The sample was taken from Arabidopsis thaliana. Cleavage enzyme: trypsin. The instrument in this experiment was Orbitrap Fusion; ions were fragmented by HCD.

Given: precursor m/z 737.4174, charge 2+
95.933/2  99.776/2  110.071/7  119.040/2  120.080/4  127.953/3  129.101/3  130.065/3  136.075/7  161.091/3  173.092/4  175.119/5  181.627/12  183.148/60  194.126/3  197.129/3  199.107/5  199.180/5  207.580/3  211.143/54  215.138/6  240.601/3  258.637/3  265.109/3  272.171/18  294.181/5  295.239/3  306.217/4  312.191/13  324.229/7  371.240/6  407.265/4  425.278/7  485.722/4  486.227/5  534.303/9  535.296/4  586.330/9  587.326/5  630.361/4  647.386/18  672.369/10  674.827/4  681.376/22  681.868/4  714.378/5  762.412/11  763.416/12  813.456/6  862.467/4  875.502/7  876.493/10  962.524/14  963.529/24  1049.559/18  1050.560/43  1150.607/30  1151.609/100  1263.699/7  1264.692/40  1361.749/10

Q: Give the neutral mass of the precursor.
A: Take the m/z, subtract 1.00728, multiply what remains by 2, and you get 1472.820 Da.

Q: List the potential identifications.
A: LPITSSLDIYVPR
Confidence: 99%

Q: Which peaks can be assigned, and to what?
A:
m/z 136.075: immonium Y
m/z 175.119: y1
m/z 183.148: a2
m/z 197.129: int(VP)
m/z 211.143: b2
m/z 215.138: int(IT)
m/z 272.171: y2
m/z 294.181: int(PIT-H2O)
m/z 306.217: b3-H2O
m/z 312.191: int(PIT)
m/z 324.229: b3
m/z 371.240: y3
m/z 407.265: b4-H2O
m/z 425.278: b4
m/z 534.303: y4
m/z 630.361: y5-NH3
m/z 647.386: y5
m/z 672.369: y12-NH3++
m/z 762.412: y6
m/z 875.502: y7
m/z 962.524: y8
m/z 1049.559: y9
m/z 1150.607: y10
m/z 1263.699: y11

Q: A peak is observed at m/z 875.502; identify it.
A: The ion y7 gives the peak at m/z 875.502; it corresponds to the last 7 residues (LDIYVPR), charge 1+.